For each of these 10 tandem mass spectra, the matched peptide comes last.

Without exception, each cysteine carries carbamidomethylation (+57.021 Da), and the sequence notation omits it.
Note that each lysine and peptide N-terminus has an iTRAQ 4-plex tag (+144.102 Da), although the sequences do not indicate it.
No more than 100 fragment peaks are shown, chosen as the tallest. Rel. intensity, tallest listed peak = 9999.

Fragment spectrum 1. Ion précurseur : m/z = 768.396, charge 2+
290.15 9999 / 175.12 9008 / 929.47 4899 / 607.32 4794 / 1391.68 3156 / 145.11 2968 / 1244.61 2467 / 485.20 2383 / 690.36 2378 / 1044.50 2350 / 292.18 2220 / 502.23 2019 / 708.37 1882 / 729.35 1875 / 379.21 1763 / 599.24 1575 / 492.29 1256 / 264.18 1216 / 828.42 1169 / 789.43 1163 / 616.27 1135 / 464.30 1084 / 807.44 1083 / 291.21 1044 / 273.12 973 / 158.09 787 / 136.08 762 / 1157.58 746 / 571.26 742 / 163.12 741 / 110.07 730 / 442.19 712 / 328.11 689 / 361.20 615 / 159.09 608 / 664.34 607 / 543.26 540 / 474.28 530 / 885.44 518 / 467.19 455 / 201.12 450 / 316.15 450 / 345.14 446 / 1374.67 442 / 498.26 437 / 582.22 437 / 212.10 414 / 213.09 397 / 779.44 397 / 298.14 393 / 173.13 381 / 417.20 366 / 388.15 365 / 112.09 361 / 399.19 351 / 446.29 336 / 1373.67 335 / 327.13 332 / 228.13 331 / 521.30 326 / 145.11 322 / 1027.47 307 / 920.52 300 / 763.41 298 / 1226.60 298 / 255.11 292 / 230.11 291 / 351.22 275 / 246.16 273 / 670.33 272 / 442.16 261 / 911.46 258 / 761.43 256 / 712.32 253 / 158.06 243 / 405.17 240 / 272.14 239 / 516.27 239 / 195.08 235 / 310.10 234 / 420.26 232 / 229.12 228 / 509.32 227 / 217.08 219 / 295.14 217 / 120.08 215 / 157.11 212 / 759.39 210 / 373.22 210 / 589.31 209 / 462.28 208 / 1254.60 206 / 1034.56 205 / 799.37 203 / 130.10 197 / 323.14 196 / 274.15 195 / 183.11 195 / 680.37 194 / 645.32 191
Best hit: FSLDTVINPDDR
Probability correct: 99%
Chemical formula: C64[13C]3H106N17[15N]O23 | Monoisotopic mass: 1534.7749 Da | Bond coverage: 11 of 11 | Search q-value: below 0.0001
Ions assigned: 112.09 imm(R-17) | 120.08 imm(F) | 145.11 cleaved tag | 157.11 y1-18 | 158.09 y1-17 | 173.13 int SL-28 | 175.12 y1 | 183.11 int SL-18 | 201.12 int SL | 212.10 int NP | 213.09 int PD | 217.08 int DT | 228.13 int IN | 229.12 int LD | 264.18 a1 | 272.14 y2-18 | 273.12 y2-17 | 290.15 y2 | 292.18 b1 | 298.14 int SLD-18 | 316.15 int SLD | 327.13 int NPD | 328.11 int PDD | 351.22 a2 | 361.20 b2-18 | 379.21 b2 | 388.15 y3-17 | 405.17 y3 | 417.20 int SLDT | 442.16 int NPDD | 464.30 a3 | 474.28 b3-18 | 485.20 y4-17 | 492.29 b3 | 502.23 y4 | 589.31 b4-18 | 599.24 y5-17 | 607.32 b4 | 616.27 y5 | 680.37 a5 | 690.36 b5-18 | 708.37 b5 | 729.35 y6 | 759.39 parent-18(2+) | 779.44 a6 | 789.43 b6-18 | 807.44 b6 | 828.42 y7 | 911.46 y8-18 | 920.52 b7 | 929.47 y8 | 1027.47 y9-17 | 1034.56 b8 | 1044.50 y9 | 1157.58 y10 | 1226.60 y11-18 | 1244.61 y11

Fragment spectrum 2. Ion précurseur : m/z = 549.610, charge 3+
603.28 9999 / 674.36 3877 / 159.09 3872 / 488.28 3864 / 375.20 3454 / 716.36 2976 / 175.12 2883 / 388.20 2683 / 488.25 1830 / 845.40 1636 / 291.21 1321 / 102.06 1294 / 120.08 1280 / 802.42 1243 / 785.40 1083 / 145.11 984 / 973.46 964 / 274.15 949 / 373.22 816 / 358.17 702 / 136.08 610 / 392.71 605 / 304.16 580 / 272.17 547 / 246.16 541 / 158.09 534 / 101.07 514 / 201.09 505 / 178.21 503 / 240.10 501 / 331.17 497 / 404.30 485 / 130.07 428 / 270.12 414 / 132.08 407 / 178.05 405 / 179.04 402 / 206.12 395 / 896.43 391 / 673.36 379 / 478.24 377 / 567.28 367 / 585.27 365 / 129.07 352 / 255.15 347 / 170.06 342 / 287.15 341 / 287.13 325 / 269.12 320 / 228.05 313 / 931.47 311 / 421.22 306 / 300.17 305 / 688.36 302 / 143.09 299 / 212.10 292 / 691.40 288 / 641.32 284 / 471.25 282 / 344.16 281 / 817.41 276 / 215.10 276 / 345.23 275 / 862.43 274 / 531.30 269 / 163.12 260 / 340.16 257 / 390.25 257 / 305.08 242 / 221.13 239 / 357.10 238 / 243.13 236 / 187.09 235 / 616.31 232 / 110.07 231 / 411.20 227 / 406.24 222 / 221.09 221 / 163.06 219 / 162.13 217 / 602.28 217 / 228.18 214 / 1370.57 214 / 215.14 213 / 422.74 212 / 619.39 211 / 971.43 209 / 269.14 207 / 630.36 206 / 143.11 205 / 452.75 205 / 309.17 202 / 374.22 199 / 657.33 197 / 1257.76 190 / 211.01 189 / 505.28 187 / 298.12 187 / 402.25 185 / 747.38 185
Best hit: EVDDLEQWIAER
Probability correct: 99%
Chemical formula: C69[13C]3H111N18[15N]O25 | Monoisotopic mass: 1645.8070 Da | Bond coverage: 11 of 11 | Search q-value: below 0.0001
Ions assigned: 101.07 imm(Q) | 102.06 imm(E) | 145.11 cleaved tag | 158.09 y1-17 | 159.09 imm(W) | 175.12 y1 | 201.09 int AE | 215.10 int VD | 215.14 int LE-28 | 243.13 int LE | 246.16 a1 | 272.17 int WI-28 | 274.15 b1 | 287.13 y2-17 | 300.17 int WI | 304.16 y2 | 345.23 a2 | 358.17 y3-17 | 373.22 b2 | 375.20 y3 | 392.71 y6-18(2+) | 471.25 y4-17 | 488.25 b3 | 488.28 y4 | 585.27 b4-18 | 603.28 b4 | 674.36 y5 | 688.36 a5 | 716.36 b5 | 785.40 y6-17 | 802.42 y6 | 817.41 a6 | 845.40 b6 | 931.47 y7 | 973.46 b7

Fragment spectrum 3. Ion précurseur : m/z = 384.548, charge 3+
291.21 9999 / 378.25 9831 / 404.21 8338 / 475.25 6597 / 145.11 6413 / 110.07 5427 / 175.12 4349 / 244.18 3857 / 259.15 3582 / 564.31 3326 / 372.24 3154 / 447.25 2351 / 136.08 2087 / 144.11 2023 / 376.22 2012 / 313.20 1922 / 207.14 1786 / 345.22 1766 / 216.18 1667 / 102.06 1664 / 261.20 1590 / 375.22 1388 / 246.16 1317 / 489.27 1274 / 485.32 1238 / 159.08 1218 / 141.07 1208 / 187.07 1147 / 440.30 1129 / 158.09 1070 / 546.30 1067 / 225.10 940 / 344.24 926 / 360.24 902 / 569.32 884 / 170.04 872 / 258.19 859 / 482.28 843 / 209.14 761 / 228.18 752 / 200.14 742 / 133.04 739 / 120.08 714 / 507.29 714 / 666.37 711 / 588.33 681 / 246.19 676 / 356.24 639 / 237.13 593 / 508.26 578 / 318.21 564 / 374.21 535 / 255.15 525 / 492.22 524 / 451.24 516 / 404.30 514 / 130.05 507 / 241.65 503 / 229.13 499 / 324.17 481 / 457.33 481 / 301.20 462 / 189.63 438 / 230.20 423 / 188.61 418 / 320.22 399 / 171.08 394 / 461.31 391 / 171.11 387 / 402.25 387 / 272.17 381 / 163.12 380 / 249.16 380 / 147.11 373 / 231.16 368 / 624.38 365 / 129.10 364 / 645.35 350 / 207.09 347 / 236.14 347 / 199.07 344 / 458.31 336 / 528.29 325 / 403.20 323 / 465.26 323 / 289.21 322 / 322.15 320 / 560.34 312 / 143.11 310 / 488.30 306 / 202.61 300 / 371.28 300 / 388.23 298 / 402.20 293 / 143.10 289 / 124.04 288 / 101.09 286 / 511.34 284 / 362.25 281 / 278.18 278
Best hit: VCALGESK
Probability correct: 99%
Chemical formula: C43[13C]6H86N12[15N]2O15S | Monoisotopic mass: 1150.6260 Da | Bond coverage: 7 of 7 | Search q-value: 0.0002
Ions assigned: 102.06 imm(E) | 133.04 imm(C(cam)) | 145.11 cleaved tag | 159.08 int GE-28 | 171.11 int LG | 187.07 int GE | 189.63 y2(2+) | 216.18 a1 | 244.18 b1 | 291.21 y1 | 360.24 y2-18 | 376.22 a2 | 378.25 y2 | 404.21 b2 | 447.25 a3 | 475.25 b3 | 489.27 y3-18 | 507.29 y3 | 546.30 y4-18 | 560.34 a4 | 564.31 y4 | 588.33 b4 | 645.35 b5

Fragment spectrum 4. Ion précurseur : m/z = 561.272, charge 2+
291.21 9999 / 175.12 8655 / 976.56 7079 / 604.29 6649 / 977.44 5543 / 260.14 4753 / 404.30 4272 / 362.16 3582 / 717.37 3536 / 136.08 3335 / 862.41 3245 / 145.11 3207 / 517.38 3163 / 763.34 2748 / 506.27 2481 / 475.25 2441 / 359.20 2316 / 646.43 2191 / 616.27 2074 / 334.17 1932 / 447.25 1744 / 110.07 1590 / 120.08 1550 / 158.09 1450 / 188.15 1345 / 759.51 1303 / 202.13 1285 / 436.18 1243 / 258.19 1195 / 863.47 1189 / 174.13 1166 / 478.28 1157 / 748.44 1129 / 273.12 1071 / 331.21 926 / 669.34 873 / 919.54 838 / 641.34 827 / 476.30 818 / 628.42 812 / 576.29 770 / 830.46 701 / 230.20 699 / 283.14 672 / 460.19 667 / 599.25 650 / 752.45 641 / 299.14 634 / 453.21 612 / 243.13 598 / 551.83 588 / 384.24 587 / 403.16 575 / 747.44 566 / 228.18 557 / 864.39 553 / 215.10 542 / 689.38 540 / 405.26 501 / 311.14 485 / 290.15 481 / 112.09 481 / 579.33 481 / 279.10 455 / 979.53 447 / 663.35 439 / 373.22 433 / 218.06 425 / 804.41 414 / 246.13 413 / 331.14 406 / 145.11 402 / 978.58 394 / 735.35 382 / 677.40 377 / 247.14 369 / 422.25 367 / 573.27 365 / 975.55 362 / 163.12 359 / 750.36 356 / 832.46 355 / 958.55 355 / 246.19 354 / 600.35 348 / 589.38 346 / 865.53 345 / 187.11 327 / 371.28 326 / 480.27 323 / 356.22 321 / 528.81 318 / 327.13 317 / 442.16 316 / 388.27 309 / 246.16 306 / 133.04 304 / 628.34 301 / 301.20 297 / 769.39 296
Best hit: DVFYYDR
Probability correct: 99%
Chemical formula: C50[13C]3H72N11[15N]O15 | Monoisotopic mass: 1120.5311 Da | Bond coverage: 6 of 6 | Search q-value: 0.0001
Ions assigned: 112.09 imm(R-17) | 120.08 imm(F) | 136.08 imm(Y) | 145.11 cleaved tag | 158.09 y1-17 | 175.12 y1 | 260.14 b1 | 273.12 y2-17 | 290.15 y2 | 331.21 a2 | 359.20 b2 | 436.18 y3-17 | 442.16 int YYD | 453.21 y3 | 478.28 a3 | 506.27 b3 | 573.27 int VFYY | 599.25 y4-17 | 616.27 y4 | 641.34 a4 | 669.34 b4 | 763.34 y5 | 862.41 y6

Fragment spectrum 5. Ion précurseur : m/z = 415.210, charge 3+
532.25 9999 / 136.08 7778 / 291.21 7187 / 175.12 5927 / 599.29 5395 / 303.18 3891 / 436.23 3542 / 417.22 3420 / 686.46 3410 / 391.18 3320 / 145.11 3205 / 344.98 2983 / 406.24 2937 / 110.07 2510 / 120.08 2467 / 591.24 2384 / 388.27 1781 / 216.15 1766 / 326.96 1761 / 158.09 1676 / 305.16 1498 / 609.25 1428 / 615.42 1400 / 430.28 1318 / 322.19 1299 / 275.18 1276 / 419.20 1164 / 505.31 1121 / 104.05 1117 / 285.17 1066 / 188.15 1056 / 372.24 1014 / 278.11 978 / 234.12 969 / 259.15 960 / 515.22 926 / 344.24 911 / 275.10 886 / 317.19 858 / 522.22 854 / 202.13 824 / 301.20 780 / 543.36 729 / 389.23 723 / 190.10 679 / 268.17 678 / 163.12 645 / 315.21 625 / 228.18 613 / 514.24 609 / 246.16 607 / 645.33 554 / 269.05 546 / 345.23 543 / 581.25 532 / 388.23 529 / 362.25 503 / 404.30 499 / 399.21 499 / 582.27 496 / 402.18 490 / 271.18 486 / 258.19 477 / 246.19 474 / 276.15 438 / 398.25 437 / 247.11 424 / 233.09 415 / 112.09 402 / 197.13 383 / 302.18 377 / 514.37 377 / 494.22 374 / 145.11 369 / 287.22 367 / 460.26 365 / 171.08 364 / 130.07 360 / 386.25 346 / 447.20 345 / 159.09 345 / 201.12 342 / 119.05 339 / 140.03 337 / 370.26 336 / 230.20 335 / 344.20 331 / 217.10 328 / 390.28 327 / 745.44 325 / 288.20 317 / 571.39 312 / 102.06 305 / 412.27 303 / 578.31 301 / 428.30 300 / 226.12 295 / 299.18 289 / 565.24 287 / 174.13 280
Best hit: ASNDLYNFR
Probability correct: 99%
Chemical formula: C52[13C]3H82N15[15N]O17 | Monoisotopic mass: 1242.6115 Da | Bond coverage: 8 of 8 | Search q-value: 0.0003
Ions assigned: 112.09 imm(R-17) | 120.08 imm(F) | 136.08 imm(Y) | 145.11 cleaved tag | 158.09 y1-17 | 175.12 y1 | 188.15 a1 | 216.15 b1 | 275.18 a2 | 278.11 int YN | 285.17 b2-18 | 303.18 b2 | 305.16 y2-17 | 322.19 y2 | 389.23 a3 | 399.21 b3-18 | 417.22 b3 | 419.20 y3-17 | 436.23 y3 | 514.24 b4-18 | 515.22 b4-17 | 532.25 b4 | 582.27 y4-17 | 599.29 y4 | 645.33 b5

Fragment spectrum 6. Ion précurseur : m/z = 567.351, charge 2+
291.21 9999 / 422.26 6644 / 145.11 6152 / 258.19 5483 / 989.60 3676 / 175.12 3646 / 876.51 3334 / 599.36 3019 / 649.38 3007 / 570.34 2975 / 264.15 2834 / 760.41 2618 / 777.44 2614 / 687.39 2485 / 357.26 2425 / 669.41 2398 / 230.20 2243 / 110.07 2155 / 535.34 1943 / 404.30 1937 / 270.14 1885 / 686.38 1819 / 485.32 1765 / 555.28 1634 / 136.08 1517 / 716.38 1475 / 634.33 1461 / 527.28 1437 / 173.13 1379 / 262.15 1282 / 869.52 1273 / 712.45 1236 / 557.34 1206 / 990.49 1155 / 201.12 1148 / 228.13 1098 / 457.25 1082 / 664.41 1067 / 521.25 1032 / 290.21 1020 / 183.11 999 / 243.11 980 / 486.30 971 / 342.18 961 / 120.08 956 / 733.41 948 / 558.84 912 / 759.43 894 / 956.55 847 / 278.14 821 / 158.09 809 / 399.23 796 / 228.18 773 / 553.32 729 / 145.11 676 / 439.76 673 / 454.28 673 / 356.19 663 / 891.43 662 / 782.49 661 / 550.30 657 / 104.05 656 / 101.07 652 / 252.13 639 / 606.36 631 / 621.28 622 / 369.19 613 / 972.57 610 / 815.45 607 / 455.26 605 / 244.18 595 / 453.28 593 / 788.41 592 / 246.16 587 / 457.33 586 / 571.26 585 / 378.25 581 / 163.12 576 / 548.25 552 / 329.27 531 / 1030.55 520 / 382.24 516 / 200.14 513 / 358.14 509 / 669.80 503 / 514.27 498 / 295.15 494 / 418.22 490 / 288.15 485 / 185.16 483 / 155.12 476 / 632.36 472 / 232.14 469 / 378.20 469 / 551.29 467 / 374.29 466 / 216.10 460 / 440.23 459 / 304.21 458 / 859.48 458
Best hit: LVQNIMK
Probability correct: 99%
Chemical formula: C45[13C]6H92N12[15N]2O12S | Monoisotopic mass: 1132.6882 Da | Bond coverage: 6 of 6 | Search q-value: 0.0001
Ions assigned: 101.07 imm(Q) | 104.05 imm(M) | 145.11 cleaved tag | 230.20 a1 | 258.19 b1 | 291.21 y1 | 329.27 a2 | 342.18 int VQN | 356.19 int QNI | 357.26 b2 | 422.26 y2 | 455.26 int VQNI | 457.33 a3 | 485.32 b3 | 535.34 y3 | 558.84 parent-17(2+) | 599.36 b4 | 632.36 y4-17 | 649.38 y4 | 712.45 b5 | 760.41 y5-17 | 777.44 y5 | 859.48 y6-17 | 876.51 y6

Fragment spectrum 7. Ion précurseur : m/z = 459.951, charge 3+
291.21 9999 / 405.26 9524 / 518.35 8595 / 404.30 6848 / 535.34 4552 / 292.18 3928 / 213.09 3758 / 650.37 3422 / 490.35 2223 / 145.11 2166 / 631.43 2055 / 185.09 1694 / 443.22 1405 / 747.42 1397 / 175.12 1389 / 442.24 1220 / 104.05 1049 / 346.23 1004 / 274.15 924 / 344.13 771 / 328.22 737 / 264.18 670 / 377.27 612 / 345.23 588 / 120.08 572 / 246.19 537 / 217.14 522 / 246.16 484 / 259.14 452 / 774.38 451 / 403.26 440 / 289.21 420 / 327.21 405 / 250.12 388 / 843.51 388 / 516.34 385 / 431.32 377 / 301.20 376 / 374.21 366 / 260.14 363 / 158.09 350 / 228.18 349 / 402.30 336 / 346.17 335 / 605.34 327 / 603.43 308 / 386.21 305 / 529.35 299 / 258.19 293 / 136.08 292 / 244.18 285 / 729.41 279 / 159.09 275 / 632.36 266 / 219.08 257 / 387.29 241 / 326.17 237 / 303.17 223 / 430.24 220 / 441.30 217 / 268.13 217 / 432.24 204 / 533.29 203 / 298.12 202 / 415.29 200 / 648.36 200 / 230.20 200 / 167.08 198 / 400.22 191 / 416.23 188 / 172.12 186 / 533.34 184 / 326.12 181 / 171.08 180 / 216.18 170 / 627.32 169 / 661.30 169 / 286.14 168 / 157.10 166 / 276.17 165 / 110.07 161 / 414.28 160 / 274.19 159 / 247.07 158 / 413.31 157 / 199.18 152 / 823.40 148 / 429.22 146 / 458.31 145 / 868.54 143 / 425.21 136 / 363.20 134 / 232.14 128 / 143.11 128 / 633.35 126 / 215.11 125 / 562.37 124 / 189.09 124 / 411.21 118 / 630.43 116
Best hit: FLILPDMLK
Probability correct: 99%
Chemical formula: C61[13C]6H112N12[15N]2O14S | Monoisotopic mass: 1376.8345 Da | Bond coverage: 8 of 8 | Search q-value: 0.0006
Ions assigned: 104.05 imm(M) | 120.08 imm(F) | 145.11 cleaved tag | 185.09 int PD-28 | 213.09 int PD | 219.08 int DM-28 | 247.07 int DM | 264.18 a1 | 274.19 y1-17 | 291.21 y1 | 292.18 b1 | 326.17 int LPD | 344.13 int PDM | 374.21 y5(2+) | 377.27 a2 | 404.30 y2 | 405.26 b2 | 490.35 a3 | 518.35 b3 | 535.34 y3 | 603.43 a4 | 631.43 b4 | 632.36 y4-18 | 650.37 y4 | 729.41 y5-18 | 747.42 y5 | 843.51 b6

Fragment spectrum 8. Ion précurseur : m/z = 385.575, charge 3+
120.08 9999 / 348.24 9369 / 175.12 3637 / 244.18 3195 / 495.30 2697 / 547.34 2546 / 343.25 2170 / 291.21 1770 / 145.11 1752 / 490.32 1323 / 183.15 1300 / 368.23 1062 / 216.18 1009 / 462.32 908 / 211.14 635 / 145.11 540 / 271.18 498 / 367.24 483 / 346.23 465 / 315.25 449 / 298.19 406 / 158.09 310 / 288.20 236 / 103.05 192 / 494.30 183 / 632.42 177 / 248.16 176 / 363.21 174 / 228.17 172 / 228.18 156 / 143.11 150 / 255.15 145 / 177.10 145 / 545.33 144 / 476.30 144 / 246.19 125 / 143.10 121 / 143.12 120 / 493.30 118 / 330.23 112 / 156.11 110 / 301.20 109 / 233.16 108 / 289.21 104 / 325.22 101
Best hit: VVFGLFGK
Probability correct: 90%
Chemical formula: C52[13C]6H91N11[15N]2O11 | Monoisotopic mass: 1153.7103 Da | Bond coverage: 7 of 7 | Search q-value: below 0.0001
Ions assigned: 120.08 imm(F) | 145.11 cleaved tag | 216.18 a1 | 244.18 b1 | 248.16 y3(2+) | 291.21 y1 | 315.25 a2 | 330.23 y2-18 | 343.25 b2 | 348.24 y2 | 462.32 a3 | 490.32 b3 | 495.30 y3 | 547.34 b4

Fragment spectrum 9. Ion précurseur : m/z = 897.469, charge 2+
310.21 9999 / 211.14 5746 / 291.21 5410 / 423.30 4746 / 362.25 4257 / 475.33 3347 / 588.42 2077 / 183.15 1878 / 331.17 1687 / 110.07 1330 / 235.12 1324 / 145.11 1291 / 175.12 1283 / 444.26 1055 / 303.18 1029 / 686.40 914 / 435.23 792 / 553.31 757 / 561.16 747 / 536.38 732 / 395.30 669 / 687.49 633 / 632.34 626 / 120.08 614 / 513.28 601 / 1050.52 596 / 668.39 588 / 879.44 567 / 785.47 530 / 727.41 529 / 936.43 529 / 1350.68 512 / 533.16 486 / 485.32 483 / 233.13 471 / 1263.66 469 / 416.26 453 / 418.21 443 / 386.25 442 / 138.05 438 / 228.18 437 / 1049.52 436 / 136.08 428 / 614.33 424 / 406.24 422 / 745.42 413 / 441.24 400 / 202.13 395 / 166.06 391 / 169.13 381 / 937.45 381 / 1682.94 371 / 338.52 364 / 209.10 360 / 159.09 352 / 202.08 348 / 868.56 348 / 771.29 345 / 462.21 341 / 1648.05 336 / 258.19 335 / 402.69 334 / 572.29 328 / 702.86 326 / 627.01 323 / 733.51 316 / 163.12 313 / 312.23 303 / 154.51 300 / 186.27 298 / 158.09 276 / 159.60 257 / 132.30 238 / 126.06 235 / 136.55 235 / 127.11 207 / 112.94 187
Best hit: GELSTLLYNSHPYR
Probability correct: 99%
Chemical formula: C78[13C]3H124N21[15N]O24 | Monoisotopic mass: 1792.9230 Da | Bond coverage: 10 of 13 | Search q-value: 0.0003
Ions assigned: 110.07 imm(H) | 136.08 imm(Y) | 145.11 cleaved tag | 158.09 y1-17 | 175.12 y1 | 202.13 b1 | 303.18 a2 | 331.17 b2 | 416.26 a3 | 418.21 y3-17 | 435.23 y3 | 444.26 b3 | 513.28 b4-18 | 572.29 y4 | 614.33 b5-18 | 632.34 b5 | 727.41 b6-18 | 745.42 b6 | 936.43 y7 | 1049.52 y8 | 1263.66 y10 | 1350.68 y11

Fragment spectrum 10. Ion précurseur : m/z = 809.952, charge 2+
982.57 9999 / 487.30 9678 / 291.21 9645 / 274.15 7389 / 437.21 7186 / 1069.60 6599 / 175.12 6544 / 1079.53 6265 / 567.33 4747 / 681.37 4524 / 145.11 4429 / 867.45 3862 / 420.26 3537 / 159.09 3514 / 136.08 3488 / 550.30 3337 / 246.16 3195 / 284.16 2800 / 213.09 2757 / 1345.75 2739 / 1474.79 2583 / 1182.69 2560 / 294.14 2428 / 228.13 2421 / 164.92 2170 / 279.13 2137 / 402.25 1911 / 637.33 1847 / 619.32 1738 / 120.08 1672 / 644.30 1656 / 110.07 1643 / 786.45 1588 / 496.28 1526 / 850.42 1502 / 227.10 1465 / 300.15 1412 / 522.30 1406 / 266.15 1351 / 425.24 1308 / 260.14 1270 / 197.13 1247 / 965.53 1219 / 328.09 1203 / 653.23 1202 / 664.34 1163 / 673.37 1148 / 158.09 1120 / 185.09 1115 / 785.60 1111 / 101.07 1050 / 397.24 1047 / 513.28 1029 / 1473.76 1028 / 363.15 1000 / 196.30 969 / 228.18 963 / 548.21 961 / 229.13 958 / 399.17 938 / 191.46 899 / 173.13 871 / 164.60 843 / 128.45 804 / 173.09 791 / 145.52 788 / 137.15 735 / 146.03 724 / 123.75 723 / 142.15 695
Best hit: EYLSPVLADLAQR
Probability correct: 95%
Chemical formula: C70[13C]3H119N18[15N]O22 | Monoisotopic mass: 1617.8848 Da | Bond coverage: 8 of 12 | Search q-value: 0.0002
Ions assigned: 101.07 imm(Q) | 136.08 imm(Y) | 145.11 cleaved tag | 158.09 y1-17 | 175.12 y1 | 185.09 int SP | 197.13 int PV | 246.16 a1 | 266.15 int SPV-18 | 274.15 b1 | 284.16 int SPV | 300.15 int LAD | 397.24 int LSPV | 437.21 b2 | 487.30 y4 | 496.28 int PVLAD | 522.30 a3 | 550.30 b3 | 619.32 b4-18 | 637.33 b4 | 673.37 y6 | 786.45 y7 | 982.57 y9 | 1069.60 y10 | 1182.69 y11 | 1345.75 y12

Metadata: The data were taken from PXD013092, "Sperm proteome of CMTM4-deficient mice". The biological source of the sample is Mus musculus. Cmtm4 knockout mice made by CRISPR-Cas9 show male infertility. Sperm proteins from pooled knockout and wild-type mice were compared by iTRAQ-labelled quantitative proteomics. Sample conditions: material: sperm; itraq mix: Cmtm4 knockout and wild type. Protease used: trypsin. Mass spectrometer used: Q Exactive.